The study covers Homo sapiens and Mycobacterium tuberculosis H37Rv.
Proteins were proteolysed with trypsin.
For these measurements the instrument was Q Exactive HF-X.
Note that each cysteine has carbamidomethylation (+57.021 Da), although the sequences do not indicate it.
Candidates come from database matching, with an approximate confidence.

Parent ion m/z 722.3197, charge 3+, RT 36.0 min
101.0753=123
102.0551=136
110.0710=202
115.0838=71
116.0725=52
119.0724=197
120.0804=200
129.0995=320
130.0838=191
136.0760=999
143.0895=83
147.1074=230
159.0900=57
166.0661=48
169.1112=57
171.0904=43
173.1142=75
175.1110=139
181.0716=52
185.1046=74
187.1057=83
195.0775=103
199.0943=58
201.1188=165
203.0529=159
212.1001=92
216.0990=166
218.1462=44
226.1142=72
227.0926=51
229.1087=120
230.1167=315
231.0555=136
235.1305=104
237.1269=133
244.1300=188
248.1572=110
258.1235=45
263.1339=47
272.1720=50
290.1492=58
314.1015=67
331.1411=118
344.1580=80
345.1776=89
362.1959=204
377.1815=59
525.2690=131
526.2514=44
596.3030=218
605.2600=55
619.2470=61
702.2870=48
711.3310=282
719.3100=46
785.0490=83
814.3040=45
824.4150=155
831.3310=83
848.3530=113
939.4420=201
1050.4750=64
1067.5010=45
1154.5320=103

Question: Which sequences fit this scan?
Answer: TQFNNNEYSQDLDAYNTK (prob. 0.99)

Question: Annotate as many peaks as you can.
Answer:
| m/z | ion |
|---|---|
| 102.0551 | imm(E) |
| 116.0725 | y_2-NH3++ |
| 120.0804 | imm(F) |
| 130.0838 | y_1-NH3+ |
| 136.0760 | imm(Y) |
| 212.1001 | b_2-H2O+ |
| 216.0990 | internal-SQ |
| 230.1167 | b_2+ |
| 248.1572 | y_2+ |
| 263.1339 | y_4++ |
| 345.1776 | y_3-NH3+ |
| 377.1815 | b_3+ |
| 525.2690 | y_4+ |
| 596.3030 | y_5+ |
| 702.2870 | b_6-NH3+ |
| 711.3310 | y_6+ |
| 719.3100 | b_6+ |
| 824.4150 | y_7+ |
| 831.3310 | b_7-NH3+ |
| 848.3530 | b_7+ |
| 939.4420 | y_8+ |
| 1050.4750 | y_9-NH3+ |
| 1067.5010 | y_9+ |
| 1154.5320 | y_10+ |

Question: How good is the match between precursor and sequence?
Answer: The mass error is +1.3 ppm, as the calculated m/z is 722.3188.

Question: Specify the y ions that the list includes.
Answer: y2, y4, y5, y6, y7, y8, y9 and y10.